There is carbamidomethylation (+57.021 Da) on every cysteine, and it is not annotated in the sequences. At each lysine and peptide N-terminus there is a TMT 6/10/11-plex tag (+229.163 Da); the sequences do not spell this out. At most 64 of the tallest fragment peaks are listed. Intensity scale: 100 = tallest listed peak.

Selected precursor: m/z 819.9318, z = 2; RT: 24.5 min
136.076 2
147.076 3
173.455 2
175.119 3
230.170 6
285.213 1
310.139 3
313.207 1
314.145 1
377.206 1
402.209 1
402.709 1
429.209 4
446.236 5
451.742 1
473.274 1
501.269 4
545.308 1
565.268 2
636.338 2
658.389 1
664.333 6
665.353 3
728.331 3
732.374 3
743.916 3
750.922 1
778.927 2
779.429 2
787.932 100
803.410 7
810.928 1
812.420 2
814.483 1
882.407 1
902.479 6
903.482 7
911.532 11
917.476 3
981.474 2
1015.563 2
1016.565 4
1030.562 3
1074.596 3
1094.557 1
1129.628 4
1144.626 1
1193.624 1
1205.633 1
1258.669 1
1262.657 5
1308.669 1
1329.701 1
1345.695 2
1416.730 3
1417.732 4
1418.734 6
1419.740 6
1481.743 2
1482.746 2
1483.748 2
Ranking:
1) M[Oxidation]GMYPGVLVPSSR 99%
Elemental formula: C69[13C]4H120N17[15N]O20S2
Calculated mass: 1637.8472 Da
Intensity explained: 66%
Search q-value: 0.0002
Observed mass: 1637.849 Da
Peak labels: 787.932: p-CH4SO 2+, 911.532: y9, 230.170: whole tag, 664.333: b4-CH4SO, 446.236: y4, 1262.657: y12, 429.209: y4-NH3, 1129.628: b9-CH4SO, 501.269: b3-CH4SO, 1030.562: b8-CH4SO, 1074.596: y10, 175.119: y1, 917.476: b7-CH4SO, 728.331: b4, 136.076: Imm-Y, 565.268: b3, 981.474: b7, 1094.557: b8, 377.206: b1, 1193.624: b9, 658.389: y6, 810.928: p-H2O 2+, 814.483: y8, 545.308: y5, 882.407: b6, 1205.633: y11

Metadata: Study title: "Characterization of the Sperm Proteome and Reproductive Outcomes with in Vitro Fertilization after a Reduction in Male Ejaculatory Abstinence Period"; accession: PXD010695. Taxonomy: Homo sapiens. Recorded for this sample: material: sperm from semen; clinical group: normal. The peptides result from digestion with trypsin. Fragmentation: HCD; instrument: Orbitrap Fusion.